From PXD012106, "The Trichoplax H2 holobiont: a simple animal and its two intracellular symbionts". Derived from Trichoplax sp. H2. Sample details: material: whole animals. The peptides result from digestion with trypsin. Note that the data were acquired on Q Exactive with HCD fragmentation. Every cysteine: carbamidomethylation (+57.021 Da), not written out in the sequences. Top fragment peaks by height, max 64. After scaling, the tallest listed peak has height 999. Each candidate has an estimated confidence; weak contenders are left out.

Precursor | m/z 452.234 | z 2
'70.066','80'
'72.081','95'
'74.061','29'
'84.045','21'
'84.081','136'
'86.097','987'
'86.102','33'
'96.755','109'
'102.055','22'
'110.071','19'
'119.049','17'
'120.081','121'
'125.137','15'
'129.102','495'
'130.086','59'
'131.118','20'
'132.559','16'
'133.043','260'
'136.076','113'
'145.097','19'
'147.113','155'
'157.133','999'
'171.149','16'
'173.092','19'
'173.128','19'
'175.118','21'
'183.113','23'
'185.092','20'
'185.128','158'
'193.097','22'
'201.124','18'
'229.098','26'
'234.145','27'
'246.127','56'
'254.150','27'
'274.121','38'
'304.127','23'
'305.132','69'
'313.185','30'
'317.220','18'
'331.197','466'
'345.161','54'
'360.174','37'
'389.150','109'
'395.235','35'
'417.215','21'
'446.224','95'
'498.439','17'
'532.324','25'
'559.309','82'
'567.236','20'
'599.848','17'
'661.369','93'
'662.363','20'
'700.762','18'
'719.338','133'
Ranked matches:
1. ALCLDPSK	confident
Mods: only the fixed ones; Calculated monoisotopic mass: 902.4532 Da; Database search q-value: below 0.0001; Residues the ladder does not order: A1-L2
Fragment ions: 147.113 y1 | 234.145 y2 | 331.197 y3 | 446.224 y4 | 559.309 y5 | 719.338 y6 | 360.174 y6^2 | 185.128 b2 | 345.161 b3 | 129.102 y1-H2O | 130.086 y1-NH3 | 313.185 y3-H2O | 157.133 a2 | 185.092 int. PS | 246.127 int. LC-CO | 274.121 int. LC | 389.150 int. CLD | 70.066 imm P | 84.081 imm K-NH3 | 86.097 imm L/I | 133.043 imm C(cam)